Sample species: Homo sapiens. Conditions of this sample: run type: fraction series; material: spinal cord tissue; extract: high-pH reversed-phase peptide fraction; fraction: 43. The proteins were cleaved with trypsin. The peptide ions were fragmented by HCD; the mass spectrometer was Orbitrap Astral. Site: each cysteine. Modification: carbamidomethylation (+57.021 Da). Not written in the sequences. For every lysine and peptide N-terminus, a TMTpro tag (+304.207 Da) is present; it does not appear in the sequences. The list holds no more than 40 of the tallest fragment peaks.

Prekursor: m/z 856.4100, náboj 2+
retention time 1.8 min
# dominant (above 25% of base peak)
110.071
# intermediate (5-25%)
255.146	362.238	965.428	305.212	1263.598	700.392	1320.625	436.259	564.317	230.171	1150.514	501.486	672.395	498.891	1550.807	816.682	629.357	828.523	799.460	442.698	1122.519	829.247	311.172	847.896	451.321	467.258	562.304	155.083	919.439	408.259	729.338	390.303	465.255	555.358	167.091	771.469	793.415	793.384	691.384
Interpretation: MQGGDGDGGALGHHV [firm, 99%]
Formula: C64[13C]7H111N21[15N]2O24S | Mass error: -0.8 ppm | Bonds covered: 8 of 14 | Taxon: Homo sapiens | Residues the ladder does not order: G3-D5, G6-D7, G8-A10, H14-V15
Marked peaks: 110.07 = immonium H, 255.15 = y2, 305.21 = cleaved tag, 408.26 = a1, 436.26 = b1, 562.30 = y5, 564.32 = b2, 729.34 = b13++, 793.38 = b5, 847.90 = prec-NH3++, 919.44 = y10, 965.43 = b7, 1122.52 = a10, 1150.51 = b10, 1263.60 = b11, 1320.63 = b12